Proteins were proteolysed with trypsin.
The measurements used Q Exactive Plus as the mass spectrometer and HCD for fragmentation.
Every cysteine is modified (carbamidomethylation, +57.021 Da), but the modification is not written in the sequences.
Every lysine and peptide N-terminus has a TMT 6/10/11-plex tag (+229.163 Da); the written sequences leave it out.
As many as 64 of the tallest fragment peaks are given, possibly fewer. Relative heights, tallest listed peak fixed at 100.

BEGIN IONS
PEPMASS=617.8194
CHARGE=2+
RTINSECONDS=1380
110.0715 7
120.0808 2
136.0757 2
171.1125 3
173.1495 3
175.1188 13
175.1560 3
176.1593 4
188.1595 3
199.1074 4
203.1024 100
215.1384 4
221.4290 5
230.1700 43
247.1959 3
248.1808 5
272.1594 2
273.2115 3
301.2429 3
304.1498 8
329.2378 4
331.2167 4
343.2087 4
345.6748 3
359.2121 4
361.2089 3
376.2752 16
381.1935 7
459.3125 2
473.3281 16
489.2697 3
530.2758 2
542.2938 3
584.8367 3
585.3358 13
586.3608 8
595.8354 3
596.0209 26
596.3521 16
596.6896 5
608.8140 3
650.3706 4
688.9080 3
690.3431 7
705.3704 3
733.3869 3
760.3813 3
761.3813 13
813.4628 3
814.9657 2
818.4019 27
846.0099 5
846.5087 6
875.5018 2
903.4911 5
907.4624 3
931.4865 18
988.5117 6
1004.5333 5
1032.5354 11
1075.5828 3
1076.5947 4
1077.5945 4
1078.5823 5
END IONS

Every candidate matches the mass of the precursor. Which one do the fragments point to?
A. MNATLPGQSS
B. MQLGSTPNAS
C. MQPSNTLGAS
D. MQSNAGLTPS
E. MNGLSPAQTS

D, peptide MQSNAGLTPS. Match counts for b and y ions: 2 for A, 2 for B, 2 for C, 9 for D and 2 for E.

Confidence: 0.99
Labelled peaks: {"203.1024": "y2 +PS", "304.1498": "y3 +T", "361.2089": "b1 +M", "489.2697": "b2 +Q", "690.3431": "b4 +SN", "761.3813": "b5 +A", "818.4019": "b6 +G", "931.4865": "b7 +L", "1032.5354": "b8 +T", "733.3869": "a5", "903.4911": "a7", "1004.5333": "a8", "608.8140": "prec-H2O++", "272.1594": "int GLT", "230.1700": "cleaved tag"}